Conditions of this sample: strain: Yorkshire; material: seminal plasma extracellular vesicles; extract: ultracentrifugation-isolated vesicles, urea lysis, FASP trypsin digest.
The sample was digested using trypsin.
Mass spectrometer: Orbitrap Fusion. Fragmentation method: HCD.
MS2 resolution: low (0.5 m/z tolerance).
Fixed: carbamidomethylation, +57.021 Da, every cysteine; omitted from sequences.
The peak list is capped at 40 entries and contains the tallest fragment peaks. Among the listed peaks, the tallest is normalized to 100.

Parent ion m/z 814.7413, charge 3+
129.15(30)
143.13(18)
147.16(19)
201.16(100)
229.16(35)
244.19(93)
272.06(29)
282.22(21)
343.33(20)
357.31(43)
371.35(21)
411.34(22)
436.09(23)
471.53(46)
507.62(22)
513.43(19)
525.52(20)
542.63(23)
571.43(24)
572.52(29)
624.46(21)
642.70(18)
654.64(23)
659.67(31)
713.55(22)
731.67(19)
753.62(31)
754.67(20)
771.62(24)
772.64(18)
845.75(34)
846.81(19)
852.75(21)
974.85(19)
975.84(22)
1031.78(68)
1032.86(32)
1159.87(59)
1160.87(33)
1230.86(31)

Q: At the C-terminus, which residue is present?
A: Lysine, K.

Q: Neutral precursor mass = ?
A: Applying (m/z − 1.00728) × 3 yields 2441.202 Da.

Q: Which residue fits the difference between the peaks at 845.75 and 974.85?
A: Observed 129.10, residue mass 129.04, matched to glutamate (E).

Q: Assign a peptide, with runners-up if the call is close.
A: EVAEAATVVAAAEAGAGEDASSQLPK - high

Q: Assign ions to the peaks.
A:
  201.16 a2
  244.19 y2
  1031.78 y10
  1159.87 y12
  357.31 y3
  229.16 b2
  845.75 y8
  1160.87 y12 isotope
  1032.86 y10 isotope
  659.67 y6
  1230.86 y13
  753.62 b8-H2O
  572.52 y5
  571.43 b6
  771.62 b8
  542.63 b12 2+
  654.64 b7-H2O
  436.09 b9 2+
  713.55 y7-NH3
  411.34 b4-H2O
  852.75 b9-H2O
  282.22 b3-H2O
  974.85 y9
  147.16 y1
  846.81 y8 isotope
  642.70 b14 2+

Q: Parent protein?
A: Synaptic vesicle membrane protein VAT-1 homolog (VAT1, A0A8D0YLH0), residues 6 to 31.